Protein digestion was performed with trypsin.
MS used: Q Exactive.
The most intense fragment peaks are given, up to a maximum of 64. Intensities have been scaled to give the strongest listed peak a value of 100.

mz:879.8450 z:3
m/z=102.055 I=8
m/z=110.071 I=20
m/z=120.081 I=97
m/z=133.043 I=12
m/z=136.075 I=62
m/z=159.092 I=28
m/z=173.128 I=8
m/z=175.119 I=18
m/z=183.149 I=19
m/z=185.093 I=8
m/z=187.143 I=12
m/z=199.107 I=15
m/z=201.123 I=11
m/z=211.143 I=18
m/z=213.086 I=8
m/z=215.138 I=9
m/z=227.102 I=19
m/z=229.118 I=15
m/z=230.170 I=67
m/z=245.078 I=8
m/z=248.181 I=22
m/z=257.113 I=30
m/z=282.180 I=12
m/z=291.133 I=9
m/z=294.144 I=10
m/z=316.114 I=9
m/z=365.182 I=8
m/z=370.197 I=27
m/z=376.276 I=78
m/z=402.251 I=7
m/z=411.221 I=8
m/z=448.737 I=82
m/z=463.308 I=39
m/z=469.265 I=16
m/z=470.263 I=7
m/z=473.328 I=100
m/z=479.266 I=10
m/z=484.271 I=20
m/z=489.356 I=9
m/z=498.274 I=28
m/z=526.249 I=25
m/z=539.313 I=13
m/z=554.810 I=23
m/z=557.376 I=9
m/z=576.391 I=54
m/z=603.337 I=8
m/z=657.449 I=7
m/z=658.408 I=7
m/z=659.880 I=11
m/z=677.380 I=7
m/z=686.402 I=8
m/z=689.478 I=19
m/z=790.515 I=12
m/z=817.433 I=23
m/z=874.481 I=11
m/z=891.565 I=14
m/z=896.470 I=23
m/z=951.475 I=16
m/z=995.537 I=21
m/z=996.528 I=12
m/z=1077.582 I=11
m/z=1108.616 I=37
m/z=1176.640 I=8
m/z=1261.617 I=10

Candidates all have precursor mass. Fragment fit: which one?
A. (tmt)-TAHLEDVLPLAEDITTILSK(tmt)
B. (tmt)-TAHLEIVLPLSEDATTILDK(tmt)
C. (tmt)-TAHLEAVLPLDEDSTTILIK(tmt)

A = (tmt)-TAHLEDVLPLAEDITTILSK(tmt).

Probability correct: 99%
Assigned peaks: 448.737 -> b6++, 376.276 -> y1, 230.170 -> tag ion, 576.391 -> y3, 463.308 -> y2, 1108.616 -> b8, 498.274 -> b7++, 526.249 -> internal PLAED, 896.470 -> b6, 817.433 -> b13++, 554.810 -> b8++, 995.537 -> b7, 110.071 -> immonium H, 689.478 -> y4, 891.565 -> y6, 539.313 -> b3, 790.515 -> y5, 282.180 -> internal PLA, 659.880 -> b10++, 316.114 -> internal AED, 686.402 -> b11-H2O++, 411.221 -> internal PLAE, 102.055 -> immonium E, 603.337 -> b9++, 402.251 -> b2